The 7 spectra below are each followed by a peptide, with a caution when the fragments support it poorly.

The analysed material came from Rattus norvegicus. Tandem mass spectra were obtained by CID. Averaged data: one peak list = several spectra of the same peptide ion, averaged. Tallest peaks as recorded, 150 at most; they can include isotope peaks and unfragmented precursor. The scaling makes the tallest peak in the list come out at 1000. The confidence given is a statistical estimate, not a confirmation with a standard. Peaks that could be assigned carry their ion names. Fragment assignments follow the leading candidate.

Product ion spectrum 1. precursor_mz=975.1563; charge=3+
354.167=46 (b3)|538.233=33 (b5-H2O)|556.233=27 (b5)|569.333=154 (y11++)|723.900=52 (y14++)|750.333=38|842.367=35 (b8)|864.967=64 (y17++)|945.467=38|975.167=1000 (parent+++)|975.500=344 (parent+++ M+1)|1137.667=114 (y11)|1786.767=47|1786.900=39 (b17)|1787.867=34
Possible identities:
* Q(-17.03)ELDSSQAPQQPGKPPDPGRPTQPGLSK, probability 60%

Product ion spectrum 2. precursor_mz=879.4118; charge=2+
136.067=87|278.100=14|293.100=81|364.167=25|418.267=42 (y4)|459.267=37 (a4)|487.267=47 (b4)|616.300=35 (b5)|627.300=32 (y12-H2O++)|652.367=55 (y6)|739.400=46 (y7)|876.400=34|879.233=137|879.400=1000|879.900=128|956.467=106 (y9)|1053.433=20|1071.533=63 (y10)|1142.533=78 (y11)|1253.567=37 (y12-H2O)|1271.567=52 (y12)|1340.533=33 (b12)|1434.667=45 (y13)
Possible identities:
* Q(-17.03)LVYEADGC(+57.02)SPHGTLK, probability 90%
Theoretical neutral mass: 1756.8090 Da

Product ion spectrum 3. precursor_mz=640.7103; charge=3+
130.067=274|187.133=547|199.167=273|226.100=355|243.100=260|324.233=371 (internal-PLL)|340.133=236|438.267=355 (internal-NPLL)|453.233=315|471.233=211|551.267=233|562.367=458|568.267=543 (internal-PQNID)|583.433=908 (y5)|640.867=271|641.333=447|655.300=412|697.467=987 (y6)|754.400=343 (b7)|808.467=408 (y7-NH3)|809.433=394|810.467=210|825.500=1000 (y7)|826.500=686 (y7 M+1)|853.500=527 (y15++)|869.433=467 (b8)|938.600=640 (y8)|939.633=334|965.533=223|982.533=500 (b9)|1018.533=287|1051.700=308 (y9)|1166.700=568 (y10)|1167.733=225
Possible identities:
* TISPQNIDILQNPLLIK, probability 90%
Theoretical neutral mass: 1919.1092 Da | Protein match: Alpha-N-acetylgalactosaminidase (Naga, Q66H12) | Protein positions: 288-304 | Organism: Rattus norvegicus

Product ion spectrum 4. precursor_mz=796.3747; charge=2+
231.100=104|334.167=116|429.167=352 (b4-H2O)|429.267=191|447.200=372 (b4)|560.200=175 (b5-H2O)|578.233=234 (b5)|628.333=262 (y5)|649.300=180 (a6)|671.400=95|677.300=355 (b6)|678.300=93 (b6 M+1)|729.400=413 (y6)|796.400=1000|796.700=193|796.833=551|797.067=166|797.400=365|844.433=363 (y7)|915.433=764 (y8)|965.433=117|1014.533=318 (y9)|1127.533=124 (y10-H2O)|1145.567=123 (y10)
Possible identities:
* Q(-17.03)SFTMVADTPENLR, probability 90%
Theoretical neutral mass: 1590.7348 Da | Protein match: LIM and SH3 domain protein 1 (Lasp1, Q99MZ8) | Protein positions: 60-73 | Organism: Rattus norvegicus

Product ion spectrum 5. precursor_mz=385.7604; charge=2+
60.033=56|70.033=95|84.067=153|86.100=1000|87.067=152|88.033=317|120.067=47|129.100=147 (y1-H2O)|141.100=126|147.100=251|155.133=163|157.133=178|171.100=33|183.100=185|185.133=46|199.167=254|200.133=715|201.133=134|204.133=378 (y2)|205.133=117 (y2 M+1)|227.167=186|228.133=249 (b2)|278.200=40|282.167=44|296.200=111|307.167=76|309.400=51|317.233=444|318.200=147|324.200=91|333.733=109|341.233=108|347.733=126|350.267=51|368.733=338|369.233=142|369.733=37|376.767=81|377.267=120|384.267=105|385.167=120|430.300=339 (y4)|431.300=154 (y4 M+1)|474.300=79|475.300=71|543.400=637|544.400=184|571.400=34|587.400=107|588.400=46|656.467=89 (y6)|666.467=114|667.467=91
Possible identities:
* NLLLLGK, probability 90%
* NLLILGK, probability 5%
These differ only by I and L, which have the same mass.
Theoretical neutral mass: 769.5062 Da

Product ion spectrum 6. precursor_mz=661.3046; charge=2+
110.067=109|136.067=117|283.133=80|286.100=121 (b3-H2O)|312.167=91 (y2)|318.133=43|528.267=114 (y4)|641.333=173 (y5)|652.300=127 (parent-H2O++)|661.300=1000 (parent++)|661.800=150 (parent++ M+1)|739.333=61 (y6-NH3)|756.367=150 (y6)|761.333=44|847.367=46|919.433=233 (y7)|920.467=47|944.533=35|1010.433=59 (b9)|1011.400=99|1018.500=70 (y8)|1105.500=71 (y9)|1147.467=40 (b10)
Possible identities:
* ESSVYDISEHR, probability 99%
Theoretical neutral mass: 1320.5946 Da | Protein match: Glutamate receptor ionotropic, NMDA 2B (Grin2b, Q00960) | Protein positions: 928-938 | Organism: Rattus norvegicus

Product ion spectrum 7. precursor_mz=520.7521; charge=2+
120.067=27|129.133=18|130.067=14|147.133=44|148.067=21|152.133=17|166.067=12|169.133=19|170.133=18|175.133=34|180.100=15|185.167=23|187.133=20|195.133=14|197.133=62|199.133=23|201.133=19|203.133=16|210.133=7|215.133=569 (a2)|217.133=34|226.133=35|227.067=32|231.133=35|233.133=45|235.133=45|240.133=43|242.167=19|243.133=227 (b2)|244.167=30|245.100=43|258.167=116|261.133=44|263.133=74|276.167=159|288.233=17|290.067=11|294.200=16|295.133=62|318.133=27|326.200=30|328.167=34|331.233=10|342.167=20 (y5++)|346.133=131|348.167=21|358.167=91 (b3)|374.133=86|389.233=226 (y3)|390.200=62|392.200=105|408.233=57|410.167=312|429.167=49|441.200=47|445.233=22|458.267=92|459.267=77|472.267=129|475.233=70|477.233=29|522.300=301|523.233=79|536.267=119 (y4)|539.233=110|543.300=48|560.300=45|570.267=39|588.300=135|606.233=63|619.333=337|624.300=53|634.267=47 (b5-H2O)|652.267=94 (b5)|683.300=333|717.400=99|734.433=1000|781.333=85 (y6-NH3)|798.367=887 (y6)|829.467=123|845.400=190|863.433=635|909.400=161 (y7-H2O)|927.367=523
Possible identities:
* LEDFM(+15.99)IEK, probability 99%
Theoretical neutral mass: 1039.4896 Da